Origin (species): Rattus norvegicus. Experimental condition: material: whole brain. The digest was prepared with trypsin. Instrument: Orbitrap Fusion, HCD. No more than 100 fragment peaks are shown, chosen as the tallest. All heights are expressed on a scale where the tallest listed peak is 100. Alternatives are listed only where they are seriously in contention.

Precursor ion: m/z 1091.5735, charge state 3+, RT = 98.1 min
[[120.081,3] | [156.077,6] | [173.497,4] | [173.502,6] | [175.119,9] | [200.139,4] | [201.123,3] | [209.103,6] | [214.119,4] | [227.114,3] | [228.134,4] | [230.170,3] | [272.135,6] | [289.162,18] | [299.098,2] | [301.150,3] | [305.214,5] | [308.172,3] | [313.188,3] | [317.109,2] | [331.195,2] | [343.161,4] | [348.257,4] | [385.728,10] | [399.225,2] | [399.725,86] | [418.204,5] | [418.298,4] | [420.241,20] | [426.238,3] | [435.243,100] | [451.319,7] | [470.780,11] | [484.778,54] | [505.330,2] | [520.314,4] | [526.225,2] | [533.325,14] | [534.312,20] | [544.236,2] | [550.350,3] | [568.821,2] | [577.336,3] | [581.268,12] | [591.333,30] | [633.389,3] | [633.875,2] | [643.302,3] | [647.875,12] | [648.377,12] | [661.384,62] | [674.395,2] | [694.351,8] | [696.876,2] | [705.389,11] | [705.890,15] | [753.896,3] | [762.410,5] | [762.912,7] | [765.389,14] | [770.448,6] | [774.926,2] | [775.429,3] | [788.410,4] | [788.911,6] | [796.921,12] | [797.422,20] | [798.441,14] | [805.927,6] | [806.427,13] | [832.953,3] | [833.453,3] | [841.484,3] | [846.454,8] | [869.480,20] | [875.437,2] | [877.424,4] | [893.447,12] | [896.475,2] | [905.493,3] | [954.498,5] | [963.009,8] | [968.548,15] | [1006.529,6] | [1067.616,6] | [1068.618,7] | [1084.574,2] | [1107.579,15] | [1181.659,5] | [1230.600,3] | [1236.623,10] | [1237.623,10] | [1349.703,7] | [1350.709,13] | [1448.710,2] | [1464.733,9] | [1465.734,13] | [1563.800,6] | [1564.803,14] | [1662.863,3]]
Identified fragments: y1 at 175.119; y2 at 289.162; y3 at 418.204; y4 at 581.268; y5 at 694.351; y6 at 765.389; y7 at 893.447; y8 at 1006.529; y9 at 1107.579; y10 at 1236.623; y11 at 1349.703; y12 at 1464.733; y13 at 1563.800; y14 at 1662.863; b1 at 420.241; b2 at 533.325; b3 at 661.384; b4 at 798.441; b4++ at 399.725; b5 at 869.480; b5++ at 435.243; b6 at 968.548; b6++ at 484.778; b7 at 1067.616; b7++ at 534.312; b8 at 1181.659; b8++ at 591.333; b9++ at 647.875; b10++ at 705.389; b11++ at 762.410; b12++ at 805.927; y2-NH3 at 272.135; y7-H2O at 875.437; b5-H2O++ at 426.238; b10-NH3++ at 696.876; b11-NH3++ at 753.896; b12-H2O++ at 796.921; b13-H2O++ at 846.454; b14-NH3++ at 896.475; a2 at 505.330; a3 at 633.389; a4 at 770.448; a5 at 841.484; internal-NL-CO at 200.139; internal-HA at 209.103; internal-VN at 214.119; internal-NL at 228.134; internal-DNS-H2O at 299.098; internal-NSV at 301.150; internal-HAV at 308.172; internal-VVN at 313.188; internal-DNS at 317.109; internal-NLD at 343.161; tag ion at 305.214; b9++ 13C at 648.377; b10++ 13C at 705.890; b11++ 13C at 762.912; b12-H2O++ 13C at 797.422; b7 13C at 1068.618; y10 13C at 1237.623; y12 13C at 1465.734
Peptide call: [TMTpro]-DIQHAVVNLDNSVVDLETLQALYENR
Assignment confidence: 0.99
Other possibilities: none
Formula: C136[13C]7H231N37[15N]2O48
Monoisotopic mass: 3271.7009 Da
Matched intensity: 81%
Bonds covered: 25 of 25
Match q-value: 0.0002
Protein match: Formin 2 (Fmn2, A0A8I6AUE2)
Position in protein: 1251-1276
Measured neutral mass: 3271.699 Da
Stretches of unproven order: none